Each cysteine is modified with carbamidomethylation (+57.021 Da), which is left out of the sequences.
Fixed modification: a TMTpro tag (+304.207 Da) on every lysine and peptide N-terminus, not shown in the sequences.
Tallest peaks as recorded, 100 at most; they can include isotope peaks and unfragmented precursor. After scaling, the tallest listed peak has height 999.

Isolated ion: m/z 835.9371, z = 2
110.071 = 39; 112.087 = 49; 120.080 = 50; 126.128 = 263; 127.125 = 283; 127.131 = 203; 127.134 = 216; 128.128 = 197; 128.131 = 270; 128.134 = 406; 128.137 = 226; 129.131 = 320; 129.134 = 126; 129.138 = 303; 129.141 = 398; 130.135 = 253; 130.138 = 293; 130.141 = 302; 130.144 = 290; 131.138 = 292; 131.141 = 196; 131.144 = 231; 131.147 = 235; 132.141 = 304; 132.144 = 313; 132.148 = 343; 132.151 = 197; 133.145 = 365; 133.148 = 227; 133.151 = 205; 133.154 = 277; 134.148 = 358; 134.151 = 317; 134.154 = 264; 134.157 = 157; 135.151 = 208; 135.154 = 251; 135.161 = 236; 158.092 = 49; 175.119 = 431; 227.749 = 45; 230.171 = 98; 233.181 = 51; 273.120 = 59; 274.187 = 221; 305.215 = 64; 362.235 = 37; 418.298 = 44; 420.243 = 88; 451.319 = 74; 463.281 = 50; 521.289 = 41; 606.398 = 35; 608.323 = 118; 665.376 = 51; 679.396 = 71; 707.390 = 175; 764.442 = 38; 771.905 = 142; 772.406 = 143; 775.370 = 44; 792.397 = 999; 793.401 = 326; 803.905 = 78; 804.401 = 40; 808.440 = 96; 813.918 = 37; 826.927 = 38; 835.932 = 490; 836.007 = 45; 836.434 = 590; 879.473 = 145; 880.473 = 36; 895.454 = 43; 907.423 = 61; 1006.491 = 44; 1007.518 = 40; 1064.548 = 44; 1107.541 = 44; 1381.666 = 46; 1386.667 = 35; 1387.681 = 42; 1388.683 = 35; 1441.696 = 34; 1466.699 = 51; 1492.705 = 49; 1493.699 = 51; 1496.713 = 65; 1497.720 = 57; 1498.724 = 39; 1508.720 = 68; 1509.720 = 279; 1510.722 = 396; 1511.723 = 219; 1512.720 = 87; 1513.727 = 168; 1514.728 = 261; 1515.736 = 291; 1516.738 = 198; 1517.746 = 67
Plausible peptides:
* GTTTVDGAGFGIDR - 0.99
Modified residues: only the fixed ones
Elemental formula: C65[13C]7H116N18[15N]2O25
Theoretical neutral mass: 1669.8596 Da
Precursor error: +0.0 ppm
Matched intensity: 75%
Backbone bonds with an ion: 9 of 13
Protein match: SURP and G-patch domain-containing protein 1 (SUGP1, Q8IWZ8)
Residues: 595-608
Protein's organism: Homo sapiens
Neutral mass: 1669.860 Da
Fragment assignments:
ion	m/z
immonium R-NH3	112.087
immonium F	120.080
reporter	126.128
reporter	127.125
reporter	127.131
reporter	127.134
reporter	128.128
reporter	128.131
reporter	128.134
reporter	128.137
reporter	129.131
reporter	129.134
reporter	129.138
reporter	129.141
reporter	130.135
reporter	130.138
reporter	130.141
reporter	130.144
reporter	131.138
reporter	131.141
reporter	131.144
reporter	131.147
reporter	132.141
reporter	132.144
reporter	132.148
reporter	132.151
reporter	133.145
reporter	133.148
reporter	133.151
reporter	133.154
reporter	134.148
reporter	134.151
reporter	134.154
reporter	134.157
reporter	135.151
reporter	135.154
reporter	135.161
y_1-NH3	158.092
y_1	175.119
y_2-NH3	273.120
intact tag	305.215
b_1	362.235
b_2	463.281
b_4	665.376
b_5	764.442
y_8-NH3	775.370
y_8	792.397
y_8 13C	793.401
prec-H2O++	826.927
prec++	835.932
prec++ 13C	836.434
b_6	879.473
b_6 13C	880.473
y_9	907.423
y_10	1006.491
b_8	1007.518
b_9	1064.548
y_11	1107.541

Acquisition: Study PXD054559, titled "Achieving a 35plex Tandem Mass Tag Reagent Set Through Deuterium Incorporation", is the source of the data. The sample material stems from Homo sapiens. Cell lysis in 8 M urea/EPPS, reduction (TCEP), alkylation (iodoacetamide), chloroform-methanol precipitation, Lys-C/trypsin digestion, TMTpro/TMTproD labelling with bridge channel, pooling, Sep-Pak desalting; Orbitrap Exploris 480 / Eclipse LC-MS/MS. Proteins were cut into peptides with trypsin. The technique used to fragment the peptides was HCD.